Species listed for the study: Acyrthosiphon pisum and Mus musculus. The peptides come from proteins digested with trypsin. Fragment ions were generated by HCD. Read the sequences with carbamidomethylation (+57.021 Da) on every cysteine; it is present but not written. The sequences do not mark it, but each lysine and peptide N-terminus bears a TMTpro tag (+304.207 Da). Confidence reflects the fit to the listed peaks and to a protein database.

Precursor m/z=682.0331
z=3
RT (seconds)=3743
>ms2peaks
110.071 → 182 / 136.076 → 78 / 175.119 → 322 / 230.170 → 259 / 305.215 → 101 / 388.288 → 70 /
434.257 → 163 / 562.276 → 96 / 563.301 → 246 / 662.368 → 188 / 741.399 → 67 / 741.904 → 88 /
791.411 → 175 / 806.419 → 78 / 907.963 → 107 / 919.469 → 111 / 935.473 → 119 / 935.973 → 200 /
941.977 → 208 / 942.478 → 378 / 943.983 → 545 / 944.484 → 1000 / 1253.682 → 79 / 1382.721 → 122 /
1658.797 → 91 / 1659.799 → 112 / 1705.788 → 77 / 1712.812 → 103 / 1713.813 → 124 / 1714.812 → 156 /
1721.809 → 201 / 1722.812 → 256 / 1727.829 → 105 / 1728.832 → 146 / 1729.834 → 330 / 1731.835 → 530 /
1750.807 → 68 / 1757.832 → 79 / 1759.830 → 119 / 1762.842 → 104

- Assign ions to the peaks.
  175.119	y1
305.215	intact tag
434.257	b1
562.276	y4
563.301	b2
662.368	b3
741.399	y9++
741.904	b7++
791.411	b4
919.469	b5
1253.682	y7
1382.721	y8

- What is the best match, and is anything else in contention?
    EEVEQMKNCLR (confident, 99%)